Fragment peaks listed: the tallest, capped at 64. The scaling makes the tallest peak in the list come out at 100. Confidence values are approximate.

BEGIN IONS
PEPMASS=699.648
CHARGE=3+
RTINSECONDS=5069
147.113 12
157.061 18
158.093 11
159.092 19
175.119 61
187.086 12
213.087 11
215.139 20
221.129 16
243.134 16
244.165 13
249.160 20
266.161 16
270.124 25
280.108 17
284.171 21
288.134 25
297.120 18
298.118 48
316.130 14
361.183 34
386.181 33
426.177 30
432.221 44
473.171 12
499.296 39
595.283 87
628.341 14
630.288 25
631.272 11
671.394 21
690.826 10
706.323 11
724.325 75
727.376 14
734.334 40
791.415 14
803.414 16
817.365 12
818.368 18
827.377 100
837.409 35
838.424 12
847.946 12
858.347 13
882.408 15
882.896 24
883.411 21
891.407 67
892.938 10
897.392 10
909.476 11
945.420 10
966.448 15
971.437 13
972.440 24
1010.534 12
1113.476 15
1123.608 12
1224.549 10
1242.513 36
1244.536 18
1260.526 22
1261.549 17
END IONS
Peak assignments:
175.119 → y1 +R
361.183 → y3 +AD
432.221 → y4 +A
595.283 → y5 +Y
724.325 → y6 +E
837.409 → y7 +I
966.448 → y8 +E
1224.549 → y10 +EE
690.826 → y11^2 +R
734.334 → y12^2 +S
827.377 → y13^2 +W
891.407 → y14^2 +Q
316.130 → b2 +EW
1260.526 → b9
158.093 → y1-NH3
706.323 → y6-H2O
818.368 → y13-H2O^2
882.408 → y14-H2O^2
882.896 → y14-NH3^2
298.118 → b2-H2O
426.177 → b3-H2O
1113.476 → b8-H2O
1242.513 → b9-H2O
288.134 → a2
215.139 → int(EI-CO)
243.134 → int(EI)
159.092 → Imm-W
Potential peptides:
1. EWQWSREEEIEYAADR (0.99)
Theoretical neutral mass: 2095.9235 Da
Explained intensity: 60%
Bond coverage: 12 of 15
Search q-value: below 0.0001
Protein match: Argininosuccinate synthase (argG, A0ABM5LZZ9)
Position in protein: 147-162
Species: Bacillus atrophaeus
Neutral mass: 2095.922 Da
Order taken from the database: E1-W2, A14-D15

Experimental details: Sample from Bacillus atrophaeus ATCC 9372. Recorded for this sample: strain: ATCC 9372; material: spores; extract: SDS-PAGE single band, trypsin digest. Cleavage enzyme: trypsin. Spectra from Q Exactive HF.